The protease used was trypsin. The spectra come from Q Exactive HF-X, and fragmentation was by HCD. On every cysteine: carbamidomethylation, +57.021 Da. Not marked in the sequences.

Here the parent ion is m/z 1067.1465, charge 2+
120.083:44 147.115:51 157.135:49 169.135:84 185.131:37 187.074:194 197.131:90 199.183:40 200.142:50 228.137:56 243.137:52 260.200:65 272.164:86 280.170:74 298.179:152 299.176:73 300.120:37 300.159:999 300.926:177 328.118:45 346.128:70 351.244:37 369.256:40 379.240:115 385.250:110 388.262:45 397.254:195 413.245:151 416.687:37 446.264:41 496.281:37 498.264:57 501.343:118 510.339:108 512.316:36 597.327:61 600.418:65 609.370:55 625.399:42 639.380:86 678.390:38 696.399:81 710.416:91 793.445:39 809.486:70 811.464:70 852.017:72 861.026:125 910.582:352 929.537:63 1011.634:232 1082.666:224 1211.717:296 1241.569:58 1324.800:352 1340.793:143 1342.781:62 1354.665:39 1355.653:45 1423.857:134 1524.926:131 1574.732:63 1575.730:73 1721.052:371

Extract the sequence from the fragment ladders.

The precursor's neutral mass is 2132.278 Da, given m/z 1067.1465 and charge 2+.

From a start of water plus a proton (19.018), the y ions read from the C-terminal end:
y1 147.115: +128.097 = K
y2 260.200: +113.085 = L/I
y3 388.262: +128.062 = Q
y4 501.343: +113.081 = L/I
y5 600.418: +99.075 = V
y? 910.582: +310.164 = a gap of unknown composition
y? 1011.634: +101.052 = T
y? 1082.666: +71.032 = A
y? 1211.717: +129.051 = E
y? 1324.800: +113.083 = L/I
y? 1423.857: +99.057 = V
Delta mass, final y ion to intact peptide (MH+): 709.43 = a gap of unknown composition

The b-ion series, read from the N-terminus, with a start of 1.007 (one proton):
b? 187.074: +186.067 = a mass that would fit W, or A + D, or E + G
b? 300.159: +113.085 = L/I
b? 413.245: +113.086 = L/I
b? 609.370: +196.125 = a mass that would fit P + V
b? 710.416: +101.046 = T
b? 809.486: +99.070 = V

Partial sequence: (186.067 Da)LL(196.125 Da)TVLEAT(310.164 Da)VLQLK. L = Leu or Ile.

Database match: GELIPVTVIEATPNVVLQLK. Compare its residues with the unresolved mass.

186.067: GE, 186.064 by calculation
196.125: PV, 196.121 by calculation
310.164: PNV, 310.164 by calculation
Total: 2132.246 Da calculated, 2132.278 Da from the precursor.

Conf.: 99%
Ions assigned:
300.159  b3
1721.052  y16
910.582  y8
1324.800  y12
1211.717  y11
1011.634  y9
1082.666  y10
187.074  b2
298.179  int PVT
413.245  b4
1423.857  y13
1524.926  y14
861.026  y16^2
501.343  y4
385.250  a4
510.339  int PVTVI
710.416  b7
197.131  int PV
639.380  int PVTVIE
272.164  a3
169.135  int PV-28
280.170  int PVT-18
852.017  y16-18^2
809.486  b8
260.200  y2
600.418  y5
609.370  b6
243.137  int EL
147.115  y1
388.262  y3